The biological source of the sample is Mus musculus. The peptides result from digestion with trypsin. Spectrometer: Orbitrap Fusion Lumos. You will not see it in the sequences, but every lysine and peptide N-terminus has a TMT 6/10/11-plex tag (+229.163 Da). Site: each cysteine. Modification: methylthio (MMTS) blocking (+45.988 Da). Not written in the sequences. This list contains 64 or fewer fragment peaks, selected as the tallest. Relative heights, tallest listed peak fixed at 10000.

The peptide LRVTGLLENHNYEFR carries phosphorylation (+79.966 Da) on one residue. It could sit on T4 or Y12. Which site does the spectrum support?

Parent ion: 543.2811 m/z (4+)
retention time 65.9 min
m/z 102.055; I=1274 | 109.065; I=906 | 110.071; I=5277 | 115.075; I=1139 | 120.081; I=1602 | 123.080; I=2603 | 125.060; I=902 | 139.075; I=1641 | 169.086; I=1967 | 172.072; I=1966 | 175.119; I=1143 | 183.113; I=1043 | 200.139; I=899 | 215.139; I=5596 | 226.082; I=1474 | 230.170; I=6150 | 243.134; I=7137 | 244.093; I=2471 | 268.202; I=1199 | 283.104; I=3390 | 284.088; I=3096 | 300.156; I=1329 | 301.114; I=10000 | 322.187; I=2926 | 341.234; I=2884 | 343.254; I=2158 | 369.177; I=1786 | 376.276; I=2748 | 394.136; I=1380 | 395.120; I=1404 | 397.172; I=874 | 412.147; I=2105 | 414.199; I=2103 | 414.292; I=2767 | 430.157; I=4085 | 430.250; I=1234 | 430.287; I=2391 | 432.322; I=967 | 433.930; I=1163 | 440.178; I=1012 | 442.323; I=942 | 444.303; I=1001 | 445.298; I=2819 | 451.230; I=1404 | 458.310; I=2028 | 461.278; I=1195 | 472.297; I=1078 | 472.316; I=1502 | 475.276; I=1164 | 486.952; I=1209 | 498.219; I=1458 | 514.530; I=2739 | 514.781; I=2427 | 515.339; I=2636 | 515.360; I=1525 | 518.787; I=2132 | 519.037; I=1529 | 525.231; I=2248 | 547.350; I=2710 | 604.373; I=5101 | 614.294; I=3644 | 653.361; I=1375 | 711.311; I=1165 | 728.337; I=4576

Looking at y4 at 614.294, b9++ at 653.361 and y5 at 728.337, the match is with T4, not with Y12. The position is T4, as in LRVT[+79.9663]GLLENHNYEFR.

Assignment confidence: high, 98%
Matched peaks: 230.170 tag ion; 110.071 immonium H; 604.373 b9-H3PO4++; 728.337 y5; 614.294 y4; 322.187 y2; 341.234 b4-H3PO4++; 547.350 b8-H3PO4++; 343.254 b1; 518.787 parent-H3PO4++++; 120.081 immonium F; 519.037 parent-H3PO4++++ isotope; 451.230 y3; 653.361 b9++; 102.055 immonium E; 711.311 y5-NH3; 475.276 b6++; 175.119 y1; 440.178 int(YEF)